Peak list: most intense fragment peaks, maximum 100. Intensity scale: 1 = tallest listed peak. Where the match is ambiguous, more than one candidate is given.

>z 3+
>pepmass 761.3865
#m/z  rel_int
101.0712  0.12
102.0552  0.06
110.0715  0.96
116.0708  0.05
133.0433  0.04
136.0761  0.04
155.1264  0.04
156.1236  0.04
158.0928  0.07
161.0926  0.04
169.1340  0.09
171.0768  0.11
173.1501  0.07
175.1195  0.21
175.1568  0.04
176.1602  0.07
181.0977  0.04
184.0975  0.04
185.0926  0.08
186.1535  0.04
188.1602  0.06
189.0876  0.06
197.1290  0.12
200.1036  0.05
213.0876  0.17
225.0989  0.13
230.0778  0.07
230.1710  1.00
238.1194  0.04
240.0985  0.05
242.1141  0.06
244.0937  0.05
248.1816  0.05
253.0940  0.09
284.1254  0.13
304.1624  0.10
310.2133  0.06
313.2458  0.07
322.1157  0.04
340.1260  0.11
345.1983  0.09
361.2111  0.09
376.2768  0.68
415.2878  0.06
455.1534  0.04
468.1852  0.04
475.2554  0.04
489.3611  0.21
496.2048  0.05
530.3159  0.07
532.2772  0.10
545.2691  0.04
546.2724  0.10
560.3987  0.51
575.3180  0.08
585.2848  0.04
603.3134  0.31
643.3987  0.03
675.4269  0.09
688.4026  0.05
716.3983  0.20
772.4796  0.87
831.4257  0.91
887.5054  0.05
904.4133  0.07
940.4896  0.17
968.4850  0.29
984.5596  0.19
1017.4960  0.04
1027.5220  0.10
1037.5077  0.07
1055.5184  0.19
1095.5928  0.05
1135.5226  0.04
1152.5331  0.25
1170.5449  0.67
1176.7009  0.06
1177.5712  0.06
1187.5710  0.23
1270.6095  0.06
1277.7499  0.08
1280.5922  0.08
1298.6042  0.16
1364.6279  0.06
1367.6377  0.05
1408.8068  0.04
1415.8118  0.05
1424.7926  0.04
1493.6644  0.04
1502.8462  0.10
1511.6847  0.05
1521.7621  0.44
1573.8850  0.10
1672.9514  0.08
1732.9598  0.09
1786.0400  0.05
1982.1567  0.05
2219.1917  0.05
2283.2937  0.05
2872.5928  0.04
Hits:
- [+229.1629]-MNGALDHSDQPDPDAIK[+229.1629] (0.99)
Modified residues: a TMT 6/10/11-plex tag on the N-terminus and a TMT 6/10/11-plex tag on K17
Formula: C91[13C]8H158N24[15N]2O33S
Theoretical neutral mass: 2281.1414 Da
Precursor error: -1.7 ppm
Matched intensity: 69%
Cleavages seen: 16 of 16
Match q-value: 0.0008
Protein match: CUGBP Elav-like family member 2 (CELF2, O95319)
Species: Homo sapiens
Residues whose order the peaks leave open: none
Identified fragments:
- y1, 376.2768
- y2, 489.3611
- y3, 560.3987
- y4, 675.4269
- y5, 772.4796
- y6, 887.5054
- y7, 984.5596
- b1, 361.2111
- b2, 475.2554
- b3, 532.2772
- b4, 603.3134
- b5, 716.3983
- b6, 831.4257
- b7, 968.4850
- b8, 1055.5184
- b9, 1170.5449
- b10, 1298.6042
- y8-NH3, 1095.5928
- b8-H2O, 1037.5077
- b9-H2O, 1152.5331
- b10-H2O, 1280.5922
- b12-NH3, 1493.6644
- a4, 575.3180
- a5, 688.4026
- a7, 940.4896
- a8, 1027.5220
- a10, 1270.6095
- internal PD-CO, 185.0926
- internal PD, 213.0876
- internal HS, 225.0989
- internal DQ, 244.0937
- internal DH, 253.0940
- internal PDA, 284.1254
- internal DHS-H2O, 322.1157
- internal DHS, 340.1260
- internal DHSD, 455.1534
- internal HSDQ, 468.1852
- internal PDPDA, 496.2048
- imm Q, 101.0712
- imm H, 110.0715
- tag ion, 230.1710

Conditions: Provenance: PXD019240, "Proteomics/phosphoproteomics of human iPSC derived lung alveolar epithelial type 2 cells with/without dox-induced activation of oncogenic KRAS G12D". The biological material was derived from Homo sapiens. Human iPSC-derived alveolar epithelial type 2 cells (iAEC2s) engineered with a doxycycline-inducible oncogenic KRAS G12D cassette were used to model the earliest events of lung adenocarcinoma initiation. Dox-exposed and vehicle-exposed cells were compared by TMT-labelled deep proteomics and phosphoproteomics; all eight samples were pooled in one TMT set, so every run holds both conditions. Conditions of this sample: strain: iPSC line with NKX2-1 GFP and SFTPC tdTomato reporters; material: iPSC-derived alveolar epithelial type 2 cells; genotype: doxycycline-inducible KRAS G12D in AAVS1; extract: whole proteome; tmt mix: doxycycline vs vehicle. Enzymatic digestion was performed using trypsin. Data were collected on Q Exactive HF-X. These are deconvoluted peaks, so an ion of higher charge, the precursor included, can appear at its 1+ m/z.